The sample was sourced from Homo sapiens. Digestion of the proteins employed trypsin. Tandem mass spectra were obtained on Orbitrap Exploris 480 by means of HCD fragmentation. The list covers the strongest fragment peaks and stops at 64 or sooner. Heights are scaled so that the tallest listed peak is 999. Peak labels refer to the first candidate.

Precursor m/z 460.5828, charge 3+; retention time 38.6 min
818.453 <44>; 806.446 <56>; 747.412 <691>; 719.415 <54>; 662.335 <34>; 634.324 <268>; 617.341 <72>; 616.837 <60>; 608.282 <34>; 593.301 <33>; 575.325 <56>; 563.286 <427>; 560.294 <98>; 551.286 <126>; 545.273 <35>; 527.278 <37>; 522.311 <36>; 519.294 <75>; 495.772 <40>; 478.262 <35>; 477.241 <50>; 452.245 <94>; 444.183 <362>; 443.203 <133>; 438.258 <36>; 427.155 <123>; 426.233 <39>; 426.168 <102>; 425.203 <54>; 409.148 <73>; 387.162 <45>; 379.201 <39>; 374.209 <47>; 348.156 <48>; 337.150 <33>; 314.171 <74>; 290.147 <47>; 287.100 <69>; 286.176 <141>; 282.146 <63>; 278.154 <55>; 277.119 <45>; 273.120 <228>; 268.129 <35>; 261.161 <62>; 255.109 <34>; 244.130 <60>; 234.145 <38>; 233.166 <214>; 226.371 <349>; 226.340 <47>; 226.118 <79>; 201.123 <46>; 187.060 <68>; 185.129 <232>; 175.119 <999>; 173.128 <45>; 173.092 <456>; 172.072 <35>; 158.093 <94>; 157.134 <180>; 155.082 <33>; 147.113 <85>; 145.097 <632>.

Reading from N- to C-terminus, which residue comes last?
Arginine, written R.

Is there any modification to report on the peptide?
None.

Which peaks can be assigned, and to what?
y(1) +R 175.12; y(4) +FIS 522.31; y(6) +PQ 747.41; y(6)++ 374.21; y(7)++ +K 438.26; y(8)++ +D 495.77; y(9)++ +E 560.29; y(10)++ +L 616.84; b(2) +FL 261.16; y(1)-NH3 158.09; b(9)-NH3++ 551.29; a(2) 233.17; y(10)++ M+1 617.34

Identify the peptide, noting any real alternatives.
1. FLEDKPQFISR (prob. 99%)

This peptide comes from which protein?
Unconventional myosin-IXa (MYO9A, B2RTY4), residues 2480 to 2490.

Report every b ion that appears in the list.
b2.

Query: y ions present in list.
y1, y4, y6, y7, y8, y9 and y10.